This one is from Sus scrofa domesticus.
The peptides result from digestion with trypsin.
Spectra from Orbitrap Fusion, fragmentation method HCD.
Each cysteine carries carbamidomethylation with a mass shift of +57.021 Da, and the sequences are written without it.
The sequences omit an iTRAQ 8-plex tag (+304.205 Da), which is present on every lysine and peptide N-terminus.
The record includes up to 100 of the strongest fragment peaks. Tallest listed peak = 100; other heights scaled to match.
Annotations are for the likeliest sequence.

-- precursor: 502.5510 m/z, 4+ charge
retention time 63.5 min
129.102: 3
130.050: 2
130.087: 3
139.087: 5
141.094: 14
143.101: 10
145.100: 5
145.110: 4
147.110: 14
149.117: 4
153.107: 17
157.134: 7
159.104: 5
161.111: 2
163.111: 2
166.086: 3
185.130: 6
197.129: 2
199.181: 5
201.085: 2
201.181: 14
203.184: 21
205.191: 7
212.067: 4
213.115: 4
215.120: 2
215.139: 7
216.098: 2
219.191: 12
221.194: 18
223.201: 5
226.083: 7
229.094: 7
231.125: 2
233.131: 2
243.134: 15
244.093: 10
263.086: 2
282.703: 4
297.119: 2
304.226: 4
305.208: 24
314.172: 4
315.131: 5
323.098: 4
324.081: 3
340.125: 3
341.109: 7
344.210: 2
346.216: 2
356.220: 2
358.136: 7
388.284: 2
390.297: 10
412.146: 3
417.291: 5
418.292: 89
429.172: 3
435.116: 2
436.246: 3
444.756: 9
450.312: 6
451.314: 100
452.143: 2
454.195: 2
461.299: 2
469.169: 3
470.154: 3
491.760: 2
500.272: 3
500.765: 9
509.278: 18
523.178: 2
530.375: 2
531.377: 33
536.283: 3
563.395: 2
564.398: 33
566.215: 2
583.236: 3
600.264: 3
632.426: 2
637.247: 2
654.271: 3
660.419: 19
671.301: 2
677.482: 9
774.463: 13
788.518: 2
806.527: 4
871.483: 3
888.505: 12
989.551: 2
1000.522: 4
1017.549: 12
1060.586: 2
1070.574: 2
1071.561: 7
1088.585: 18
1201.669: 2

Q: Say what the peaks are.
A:
451.314	y1
564.398	y2
282.703	y2 2+
677.482	y3
806.527	y4
418.292	b1
531.377	b2
660.419	b3
774.463	b4
888.505	b5
1017.549	b6
1088.585	b7
1201.669	b8
788.518	y4-H2O
871.483	b5-NH3
1000.522	b6-NH3
1070.574	b7-H2O
1071.561	b7-NH3
390.297	a1
632.426	a3
989.551	a6
1060.586	a7
201.085	int(EA)
215.139	int(LE-CO)
216.098	int(EN-CO)
226.083	int(EN-H2O)
229.094	int(NN)
243.134	int(LE)
244.093	int(EN)
297.119	int(NEA-H2O)
314.172	int(EAL)
315.131	int(NEA)
340.125	int(ENN-H2O)
358.136	int(ENN)
429.172	int(NNEA)

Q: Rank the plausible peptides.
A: ILENNEALELLK - 0.99

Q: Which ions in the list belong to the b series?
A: b1, b2, b3, b4, b5, b6, b7 and b8.

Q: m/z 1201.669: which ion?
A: m/z 1201.669 represents b8, namely the first 8 residues (ILENNEAL), charge 1+.